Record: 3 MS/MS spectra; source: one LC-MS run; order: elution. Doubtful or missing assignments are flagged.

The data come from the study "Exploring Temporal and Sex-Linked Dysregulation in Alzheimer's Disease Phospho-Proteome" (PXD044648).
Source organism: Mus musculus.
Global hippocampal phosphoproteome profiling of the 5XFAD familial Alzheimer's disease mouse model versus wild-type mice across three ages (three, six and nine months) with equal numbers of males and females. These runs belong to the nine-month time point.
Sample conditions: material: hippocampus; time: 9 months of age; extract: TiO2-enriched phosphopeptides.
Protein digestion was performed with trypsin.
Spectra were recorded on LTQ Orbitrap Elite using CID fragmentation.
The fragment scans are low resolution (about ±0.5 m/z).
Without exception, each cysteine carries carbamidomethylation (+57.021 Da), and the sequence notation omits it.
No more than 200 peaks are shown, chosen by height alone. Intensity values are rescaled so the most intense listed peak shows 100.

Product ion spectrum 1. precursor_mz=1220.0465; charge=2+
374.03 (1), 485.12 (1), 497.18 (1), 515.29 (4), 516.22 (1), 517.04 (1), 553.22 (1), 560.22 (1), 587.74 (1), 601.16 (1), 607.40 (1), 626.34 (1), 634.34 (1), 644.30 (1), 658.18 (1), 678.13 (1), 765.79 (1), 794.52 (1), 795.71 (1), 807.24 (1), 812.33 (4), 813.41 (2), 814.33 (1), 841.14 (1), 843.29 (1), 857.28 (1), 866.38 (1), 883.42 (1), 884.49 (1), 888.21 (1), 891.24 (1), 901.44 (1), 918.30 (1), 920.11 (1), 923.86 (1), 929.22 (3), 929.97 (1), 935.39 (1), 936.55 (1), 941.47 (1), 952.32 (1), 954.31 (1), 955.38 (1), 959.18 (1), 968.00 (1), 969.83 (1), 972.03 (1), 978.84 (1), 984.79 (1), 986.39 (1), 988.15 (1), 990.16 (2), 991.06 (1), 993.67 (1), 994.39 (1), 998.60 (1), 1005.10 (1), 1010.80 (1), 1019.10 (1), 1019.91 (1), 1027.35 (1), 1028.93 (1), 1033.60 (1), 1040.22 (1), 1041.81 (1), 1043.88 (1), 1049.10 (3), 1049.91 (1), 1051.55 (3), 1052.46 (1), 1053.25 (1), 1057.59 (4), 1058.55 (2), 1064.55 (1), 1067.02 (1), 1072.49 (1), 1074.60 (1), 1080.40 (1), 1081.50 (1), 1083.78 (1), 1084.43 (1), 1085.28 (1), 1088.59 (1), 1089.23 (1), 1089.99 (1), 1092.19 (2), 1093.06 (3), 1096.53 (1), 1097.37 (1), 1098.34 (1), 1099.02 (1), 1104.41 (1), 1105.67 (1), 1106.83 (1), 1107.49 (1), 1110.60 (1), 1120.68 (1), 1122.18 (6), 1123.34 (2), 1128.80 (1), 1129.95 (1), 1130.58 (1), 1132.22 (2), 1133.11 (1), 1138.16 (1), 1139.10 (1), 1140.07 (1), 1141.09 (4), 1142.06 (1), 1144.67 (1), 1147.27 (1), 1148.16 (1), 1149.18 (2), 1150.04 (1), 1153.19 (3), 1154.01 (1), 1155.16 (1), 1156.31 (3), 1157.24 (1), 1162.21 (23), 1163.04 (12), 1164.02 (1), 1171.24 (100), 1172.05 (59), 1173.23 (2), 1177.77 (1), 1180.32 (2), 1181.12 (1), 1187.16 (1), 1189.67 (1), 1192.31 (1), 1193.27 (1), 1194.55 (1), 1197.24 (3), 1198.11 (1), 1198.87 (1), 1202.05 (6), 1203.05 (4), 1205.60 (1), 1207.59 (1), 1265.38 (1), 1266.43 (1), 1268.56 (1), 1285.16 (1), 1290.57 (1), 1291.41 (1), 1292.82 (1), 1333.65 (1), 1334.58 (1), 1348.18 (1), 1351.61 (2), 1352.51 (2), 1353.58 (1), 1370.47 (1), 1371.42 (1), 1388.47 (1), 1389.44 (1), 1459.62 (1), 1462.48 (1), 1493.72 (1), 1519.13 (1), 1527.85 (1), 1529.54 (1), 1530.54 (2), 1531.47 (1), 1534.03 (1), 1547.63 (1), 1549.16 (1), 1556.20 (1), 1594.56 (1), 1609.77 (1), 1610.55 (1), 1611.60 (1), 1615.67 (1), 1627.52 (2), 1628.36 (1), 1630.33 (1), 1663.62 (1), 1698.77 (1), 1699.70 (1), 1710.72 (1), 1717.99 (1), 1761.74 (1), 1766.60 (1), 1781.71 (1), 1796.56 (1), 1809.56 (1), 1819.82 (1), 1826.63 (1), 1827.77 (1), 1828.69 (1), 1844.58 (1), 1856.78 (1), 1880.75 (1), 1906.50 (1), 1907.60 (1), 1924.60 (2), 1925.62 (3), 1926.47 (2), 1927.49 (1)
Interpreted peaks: 515.29 -> y(5), 812.33 -> y(8) +PAE, 1051.55 -> y(11) +PAA, 1057.59 -> y(21)++, 1141.09 -> y(22)++ +S[+79.9663], 485.12 -> b(5)-H3PO4, 1171.24 -> precursor-H3PO4++, 516.22 -> y(5) isotope, 813.41 -> y(8) isotope, 1052.46 -> y(11) isotope
Ranked matches:
- TGS[+79.9663]QEGTSMEGSRPAAPAEPGTLK (confidence 80%)

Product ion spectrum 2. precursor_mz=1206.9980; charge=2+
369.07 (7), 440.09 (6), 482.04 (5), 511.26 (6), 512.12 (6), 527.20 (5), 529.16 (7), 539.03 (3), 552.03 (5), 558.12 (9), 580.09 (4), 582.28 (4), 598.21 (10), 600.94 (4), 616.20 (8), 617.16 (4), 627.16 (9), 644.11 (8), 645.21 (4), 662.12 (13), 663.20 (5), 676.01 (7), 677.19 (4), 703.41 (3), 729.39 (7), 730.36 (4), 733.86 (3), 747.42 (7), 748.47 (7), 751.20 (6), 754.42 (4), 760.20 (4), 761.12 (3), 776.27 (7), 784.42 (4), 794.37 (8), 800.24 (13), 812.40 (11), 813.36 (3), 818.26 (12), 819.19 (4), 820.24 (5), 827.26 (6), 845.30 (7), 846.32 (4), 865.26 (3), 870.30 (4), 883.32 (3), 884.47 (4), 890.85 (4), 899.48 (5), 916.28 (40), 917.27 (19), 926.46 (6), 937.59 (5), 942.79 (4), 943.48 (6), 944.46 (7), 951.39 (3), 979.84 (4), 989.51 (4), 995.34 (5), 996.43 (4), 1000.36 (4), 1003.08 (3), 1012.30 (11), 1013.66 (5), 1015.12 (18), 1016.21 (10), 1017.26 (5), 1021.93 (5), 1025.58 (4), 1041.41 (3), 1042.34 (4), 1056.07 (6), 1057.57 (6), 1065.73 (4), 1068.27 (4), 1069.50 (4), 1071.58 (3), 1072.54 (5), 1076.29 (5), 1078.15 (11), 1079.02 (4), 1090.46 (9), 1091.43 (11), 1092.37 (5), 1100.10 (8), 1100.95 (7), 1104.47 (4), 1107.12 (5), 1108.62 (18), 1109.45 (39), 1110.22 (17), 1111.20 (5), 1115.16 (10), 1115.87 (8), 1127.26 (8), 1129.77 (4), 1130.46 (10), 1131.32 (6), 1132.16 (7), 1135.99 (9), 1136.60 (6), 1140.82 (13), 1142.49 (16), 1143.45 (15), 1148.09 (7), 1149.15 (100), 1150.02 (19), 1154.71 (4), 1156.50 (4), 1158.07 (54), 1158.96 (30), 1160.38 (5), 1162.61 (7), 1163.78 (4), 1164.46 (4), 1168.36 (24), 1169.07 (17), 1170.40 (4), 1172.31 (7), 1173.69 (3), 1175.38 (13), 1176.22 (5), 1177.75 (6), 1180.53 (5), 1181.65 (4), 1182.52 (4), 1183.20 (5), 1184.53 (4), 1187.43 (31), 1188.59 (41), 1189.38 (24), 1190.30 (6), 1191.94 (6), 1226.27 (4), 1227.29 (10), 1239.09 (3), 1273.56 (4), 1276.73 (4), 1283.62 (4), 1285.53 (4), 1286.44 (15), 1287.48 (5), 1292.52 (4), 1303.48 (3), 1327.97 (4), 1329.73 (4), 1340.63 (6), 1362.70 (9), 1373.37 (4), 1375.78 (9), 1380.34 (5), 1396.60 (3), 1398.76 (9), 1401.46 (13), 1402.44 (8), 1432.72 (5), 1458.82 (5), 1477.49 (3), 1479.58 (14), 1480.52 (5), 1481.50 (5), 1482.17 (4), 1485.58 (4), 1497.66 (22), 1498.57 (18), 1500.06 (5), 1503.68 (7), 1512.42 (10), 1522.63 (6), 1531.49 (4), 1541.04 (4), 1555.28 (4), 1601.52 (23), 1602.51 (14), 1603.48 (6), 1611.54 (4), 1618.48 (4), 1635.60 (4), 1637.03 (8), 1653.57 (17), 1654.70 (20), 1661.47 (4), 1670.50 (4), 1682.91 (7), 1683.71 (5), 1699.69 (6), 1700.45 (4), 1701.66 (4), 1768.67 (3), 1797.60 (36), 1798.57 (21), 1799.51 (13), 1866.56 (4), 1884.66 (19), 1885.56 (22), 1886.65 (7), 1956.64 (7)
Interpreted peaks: 760.20 -> y(6), 916.28 -> y(8) +GV, 1015.12 -> y(9) +V, 1130.46 -> y(10) +D, 1187.43 -> y(11) +G, 1286.44 -> y(12) +V, 1401.46 -> y(13) +D, 1601.52 -> y(15) +AE, 1797.60 -> y(17) +PV, 1884.66 -> y(18) +S, 1078.15 -> y(21)++ +QAA, 1142.49 -> y(22)++ +E, 529.16 -> b(5), 616.20 -> b(6) +S, 812.40 -> b(8) +PV, 883.32 -> b(9) +A, 1012.30 -> b(10) +E, 1127.26 -> b(11) +D, 1283.62 -> b(13) +VG, 1497.66 -> b(15) +DV, 1653.57 -> b(17) +GV, 662.12 -> y(6)-H3PO4, 818.26 -> y(8)-H3PO4, 1188.59 -> y(12)-H3PO4, 1303.48 -> y(13)-H3PO4, 1512.42 -> y(14)-H2O, 1503.68 -> y(15)-H3PO4, 1699.69 -> y(17)-H3PO4, 369.07 -> b(3)-H2O, 440.09 -> b(4)-H2O, 598.21 -> b(6)-H2O, 794.37 -> b(8)-H2O, 865.26 -> b(9)-H2O, 995.34 -> b(10)-NH3, 1109.45 -> b(11)-H2O, 1479.58 -> b(15)-H2O, 1635.60 -> b(17)-H2O, 1158.07 -> precursor-H3PO4++, 617.16 -> b(6) isotope, 663.20 -> y(6)-H3PO4 isotope, 813.36 -> b(8) isotope, 819.19 -> y(8)-H3PO4 isotope, 1016.21 -> y(9) isotope, 1131.32 -> y(10) isotope, 1287.48 -> y(12) isotope, 1402.44 -> y(13) isotope, 1498.57 -> b(15) isotope, 1654.70 -> b(17) isotope, 1798.57 -> y(17) isotope, 1885.56 -> y(18) isotope
Ranked matches:
- EEQAASPVAEDVGDVGVS[+79.9663]SDDEK (confidence 55%)
- EEQAASPVAEDVGDVGVSS[+79.9663]DDEK (confidence 45%)

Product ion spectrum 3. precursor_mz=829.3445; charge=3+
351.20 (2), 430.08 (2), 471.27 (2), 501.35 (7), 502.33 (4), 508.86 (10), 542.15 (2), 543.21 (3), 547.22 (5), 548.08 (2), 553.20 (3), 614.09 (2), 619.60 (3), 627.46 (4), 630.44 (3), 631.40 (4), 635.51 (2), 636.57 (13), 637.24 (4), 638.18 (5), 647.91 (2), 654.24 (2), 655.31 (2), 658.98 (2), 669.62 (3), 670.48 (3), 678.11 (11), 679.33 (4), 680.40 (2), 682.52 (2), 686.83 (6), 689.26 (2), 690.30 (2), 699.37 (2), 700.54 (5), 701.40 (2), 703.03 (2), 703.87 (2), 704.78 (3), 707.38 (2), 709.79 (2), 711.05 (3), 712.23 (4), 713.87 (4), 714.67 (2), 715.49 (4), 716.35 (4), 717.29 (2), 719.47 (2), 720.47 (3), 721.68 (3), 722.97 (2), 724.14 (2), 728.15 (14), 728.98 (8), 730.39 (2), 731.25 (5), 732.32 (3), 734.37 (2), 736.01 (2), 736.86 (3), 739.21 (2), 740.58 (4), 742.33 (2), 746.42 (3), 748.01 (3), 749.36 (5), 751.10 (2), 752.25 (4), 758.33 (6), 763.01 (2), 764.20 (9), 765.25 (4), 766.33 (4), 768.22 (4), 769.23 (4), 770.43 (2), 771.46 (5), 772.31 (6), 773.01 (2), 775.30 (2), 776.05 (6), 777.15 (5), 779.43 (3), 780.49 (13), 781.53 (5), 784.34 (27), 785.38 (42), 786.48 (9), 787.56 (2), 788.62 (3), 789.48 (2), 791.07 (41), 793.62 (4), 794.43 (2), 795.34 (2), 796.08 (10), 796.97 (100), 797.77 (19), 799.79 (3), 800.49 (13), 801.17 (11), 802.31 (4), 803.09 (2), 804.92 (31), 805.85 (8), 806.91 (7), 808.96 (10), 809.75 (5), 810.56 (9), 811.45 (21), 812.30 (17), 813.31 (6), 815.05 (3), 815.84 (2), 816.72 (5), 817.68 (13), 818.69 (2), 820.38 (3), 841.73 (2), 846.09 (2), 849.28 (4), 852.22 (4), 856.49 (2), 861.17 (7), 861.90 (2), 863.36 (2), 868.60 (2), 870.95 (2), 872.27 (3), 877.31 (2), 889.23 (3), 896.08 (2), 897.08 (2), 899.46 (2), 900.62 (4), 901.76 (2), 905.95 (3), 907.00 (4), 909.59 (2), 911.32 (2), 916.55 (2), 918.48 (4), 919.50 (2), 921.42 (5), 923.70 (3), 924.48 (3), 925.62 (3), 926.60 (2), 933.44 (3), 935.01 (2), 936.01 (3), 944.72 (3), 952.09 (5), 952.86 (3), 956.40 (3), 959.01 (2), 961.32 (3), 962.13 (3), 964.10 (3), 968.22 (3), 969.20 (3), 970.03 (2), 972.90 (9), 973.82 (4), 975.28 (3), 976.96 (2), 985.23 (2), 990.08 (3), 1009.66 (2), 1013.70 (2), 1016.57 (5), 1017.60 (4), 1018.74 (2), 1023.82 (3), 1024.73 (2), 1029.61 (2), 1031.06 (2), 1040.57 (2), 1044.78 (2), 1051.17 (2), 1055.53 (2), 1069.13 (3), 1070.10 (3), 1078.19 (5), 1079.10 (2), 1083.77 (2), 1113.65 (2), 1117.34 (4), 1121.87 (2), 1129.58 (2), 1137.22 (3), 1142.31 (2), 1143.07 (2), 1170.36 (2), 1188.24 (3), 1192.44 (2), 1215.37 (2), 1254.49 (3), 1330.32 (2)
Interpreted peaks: 351.20 -> y(3) +FGK, 1016.57 -> y(9), 508.86 -> y(9)++, 972.90 -> y(18)++, 766.33 -> b(7), 863.36 -> b(8) +P, 1215.37 -> b(11) +GS[+79.9663]Q, 636.57 -> y(12)++ or b(13)-H3PO4++, 784.34 -> b(15)++ or y(14)++, 796.97 -> precursor-H3PO4+++
Ranked matches:
- EDSPLGS[+79.9663]PGS[+79.9663]QPGTPDEQPVFGK (confidence 40%)
- EDSPLGS[+79.9663]PGSQPGT[+79.9663]PDEQPVFGK (confidence 30%)
- EDS[+79.9663]PLGSPGSQPGT[+79.9663]PDEQPVFGK (confidence 10%)
- EDS[+79.9663]PLGSPGS[+79.9663]QPGTPDEQPVFGK (confidence 10%)